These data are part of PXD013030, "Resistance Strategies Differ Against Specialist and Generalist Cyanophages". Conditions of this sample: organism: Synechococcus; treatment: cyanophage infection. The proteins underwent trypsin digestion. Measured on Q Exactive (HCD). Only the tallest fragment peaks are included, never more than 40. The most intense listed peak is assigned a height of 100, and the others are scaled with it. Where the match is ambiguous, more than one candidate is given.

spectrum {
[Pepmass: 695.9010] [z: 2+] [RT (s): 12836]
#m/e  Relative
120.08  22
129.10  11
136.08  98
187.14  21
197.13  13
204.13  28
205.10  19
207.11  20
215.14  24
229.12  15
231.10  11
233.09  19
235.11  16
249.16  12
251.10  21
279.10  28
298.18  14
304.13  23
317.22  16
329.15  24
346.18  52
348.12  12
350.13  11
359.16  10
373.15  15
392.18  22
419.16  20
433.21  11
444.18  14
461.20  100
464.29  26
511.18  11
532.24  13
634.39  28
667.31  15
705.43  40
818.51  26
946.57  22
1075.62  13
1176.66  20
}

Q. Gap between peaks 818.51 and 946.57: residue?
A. The residue matching the gap of 128.06 is glutamine (Q), residue mass 128.06.

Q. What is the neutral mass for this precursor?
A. In daltons, 1389.787, from (m/z − 1.00728) × 2.

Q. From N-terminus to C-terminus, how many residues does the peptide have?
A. Residue count: 13.

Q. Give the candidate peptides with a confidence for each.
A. LTTEQLAGIFLGK
Confidence in the match: confident, 99%

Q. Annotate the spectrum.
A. 705.43 = y7, 204.13 = y2, 634.39 = y6, 818.51 = y8, 464.29 = y4, 215.14 = b2, 120.08 = imm. F, 946.57 = y9, 187.14 = a2, 1176.66 = y11, 317.22 = y3, 298.18 = b3-H2O, 1075.62 = y10, 197.13 = b2-H2O, 129.10 = y1-H2O, 359.16 = int TEQ

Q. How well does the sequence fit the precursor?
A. Using the theoretical m/z of 695.9007, one obtains an error of +0.5 ppm.

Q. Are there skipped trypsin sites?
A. No missed cleavages.

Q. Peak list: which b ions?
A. b2.